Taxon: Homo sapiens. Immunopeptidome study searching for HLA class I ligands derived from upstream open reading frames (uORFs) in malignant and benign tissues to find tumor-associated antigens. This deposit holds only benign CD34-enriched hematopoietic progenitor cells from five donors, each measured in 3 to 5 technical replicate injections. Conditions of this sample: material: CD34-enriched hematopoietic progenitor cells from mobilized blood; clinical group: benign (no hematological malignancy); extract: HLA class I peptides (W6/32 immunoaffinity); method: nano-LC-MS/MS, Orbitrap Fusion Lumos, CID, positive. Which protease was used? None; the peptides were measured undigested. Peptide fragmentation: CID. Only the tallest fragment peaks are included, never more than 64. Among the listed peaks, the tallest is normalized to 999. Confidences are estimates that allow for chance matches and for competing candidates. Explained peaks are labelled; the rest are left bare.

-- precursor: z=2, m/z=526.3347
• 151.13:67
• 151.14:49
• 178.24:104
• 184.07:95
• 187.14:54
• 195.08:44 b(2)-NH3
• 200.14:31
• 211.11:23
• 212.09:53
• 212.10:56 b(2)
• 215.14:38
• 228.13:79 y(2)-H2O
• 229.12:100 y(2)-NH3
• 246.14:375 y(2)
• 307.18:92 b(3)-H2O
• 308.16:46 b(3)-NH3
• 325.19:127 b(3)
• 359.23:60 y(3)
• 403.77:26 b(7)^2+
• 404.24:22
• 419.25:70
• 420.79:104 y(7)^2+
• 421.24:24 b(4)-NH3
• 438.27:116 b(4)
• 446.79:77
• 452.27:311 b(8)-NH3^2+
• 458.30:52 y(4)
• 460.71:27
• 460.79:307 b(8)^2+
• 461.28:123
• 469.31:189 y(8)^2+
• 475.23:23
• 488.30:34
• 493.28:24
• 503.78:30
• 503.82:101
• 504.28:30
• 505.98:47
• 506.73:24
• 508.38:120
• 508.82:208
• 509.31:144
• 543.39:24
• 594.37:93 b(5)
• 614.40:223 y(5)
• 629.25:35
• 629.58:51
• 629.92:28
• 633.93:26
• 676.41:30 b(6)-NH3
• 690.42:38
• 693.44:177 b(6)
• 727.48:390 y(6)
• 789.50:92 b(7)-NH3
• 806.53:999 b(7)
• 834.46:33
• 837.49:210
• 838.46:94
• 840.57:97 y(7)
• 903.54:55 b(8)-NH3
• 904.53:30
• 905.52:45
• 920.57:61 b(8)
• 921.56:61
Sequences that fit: {"NPLLRVINL": 0.99}
Modified residues: none; Molecular formula: C48H86N14O12; Monoisotopic mass: 1050.6550 Da; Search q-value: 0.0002; Protein: Ran GTPase-activating protein 1 (RANGAP1, P46060); Residues: 235-243; Protein's organism: Homo sapiens; Neutral mass: 1050.655 Da; Order not fixed by the main ion series: none